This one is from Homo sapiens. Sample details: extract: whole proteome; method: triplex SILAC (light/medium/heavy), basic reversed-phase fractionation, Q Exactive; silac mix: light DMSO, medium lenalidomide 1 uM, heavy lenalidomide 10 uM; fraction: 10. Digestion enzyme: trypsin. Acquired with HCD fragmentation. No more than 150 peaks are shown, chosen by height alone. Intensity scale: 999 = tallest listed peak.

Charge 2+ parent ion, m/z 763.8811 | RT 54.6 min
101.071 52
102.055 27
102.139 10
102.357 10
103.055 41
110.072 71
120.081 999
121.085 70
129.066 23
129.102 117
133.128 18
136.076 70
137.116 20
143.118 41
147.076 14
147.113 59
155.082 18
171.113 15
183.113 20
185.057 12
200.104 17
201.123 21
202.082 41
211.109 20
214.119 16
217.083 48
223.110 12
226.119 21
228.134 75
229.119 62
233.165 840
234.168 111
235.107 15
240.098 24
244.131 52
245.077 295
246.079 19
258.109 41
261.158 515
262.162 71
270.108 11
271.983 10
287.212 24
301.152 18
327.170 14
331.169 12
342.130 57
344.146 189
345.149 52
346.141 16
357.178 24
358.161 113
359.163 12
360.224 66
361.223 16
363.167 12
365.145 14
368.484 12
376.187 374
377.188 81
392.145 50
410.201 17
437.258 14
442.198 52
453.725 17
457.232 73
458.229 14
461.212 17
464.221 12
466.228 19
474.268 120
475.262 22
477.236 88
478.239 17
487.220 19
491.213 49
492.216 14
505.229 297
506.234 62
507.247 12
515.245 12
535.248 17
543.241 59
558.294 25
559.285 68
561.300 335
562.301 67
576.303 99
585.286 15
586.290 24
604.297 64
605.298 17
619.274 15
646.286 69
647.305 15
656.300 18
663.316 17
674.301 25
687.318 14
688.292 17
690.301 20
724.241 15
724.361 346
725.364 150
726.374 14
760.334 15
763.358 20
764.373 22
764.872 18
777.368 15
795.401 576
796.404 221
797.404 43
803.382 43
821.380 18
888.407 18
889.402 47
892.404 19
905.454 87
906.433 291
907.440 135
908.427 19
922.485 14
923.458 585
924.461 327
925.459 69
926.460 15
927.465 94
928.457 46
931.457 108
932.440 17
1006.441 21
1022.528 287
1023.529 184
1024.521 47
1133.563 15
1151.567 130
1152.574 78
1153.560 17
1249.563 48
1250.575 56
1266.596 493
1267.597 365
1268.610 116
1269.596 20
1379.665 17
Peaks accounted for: 101.07 = immonium Q, 102.06 = immonium E, 120.08 = immonium F, 121.09 = immonium F isotope, 129.10 = y1-18, 136.08 = immonium Y, 147.11 = y1, 200.10 = int QA, 201.12 = int LD-28, 202.08 = int SN, 214.12 = int NV, 217.08 = int DE-28, 228.13 = int VQ, 229.12 = int LD, 233.17 = a2, 234.17 = a2 isotope, 235.11 = int AY, 244.13 = y2-17, 245.08 = int DE, 246.08 = int DE isotope, 261.16 = b2, 262.16 = b2 isotope, 301.15 = int SNV, 344.15 = int DEV, 345.15 = int DEV isotope, 357.18 = int EVQ, 358.16 = int LDE, 359.16 = int LDE isotope, 360.22 = y3, 363.17 = int QAY, 365.15 = int YSN, 376.19 = b3, 377.19 = b3 isotope, 457.23 = int LDEV, 474.27 = y4, 477.24 = a4, 478.24 = a4 isotope, 487.22 = b4-18, 505.23 = b4, 506.23 = b4 isotope, 561.30 = y5, 562.30 = y5 isotope, 576.30 = a5, 586.29 = b5-18, 604.30 = b5, 605.30 = b5 isotope, 724.36 = y6, 725.36 = y6 isotope, 726.37 = y6 2nd isotope, 795.40 = y7, 796.40 = y7 isotope, 797.40 = y7 2nd isotope, 905.45 = y8-18, 906.43 = y8-17, 907.44 = y8-17 isotope, 923.46 = y8, 924.46 = y8 isotope, 925.46 = y8 2nd isotope, 926.46 = y8 3rd isotope, 1022.53 = y9, 1023.53 = y9 isotope, 1133.56 = y10-18, 1151.57 = y10, 1152.57 = y10 isotope, 1249.56 = b11-17, 1250.58 = b11-17 isotope, 1266.60 = b11, 1267.60 = b11 isotope, 1268.61 = b11 2nd isotope
Suggested sequence: FLDEVQAYSNVNK (almost certain)
PTMs: none
Elemental formula: C68H103N17O23
Error: +4.2 ppm
Species: Homo sapiens
Measured neutral mass: 1525.748 Da
Order not fixed by the main ion series: F1-L2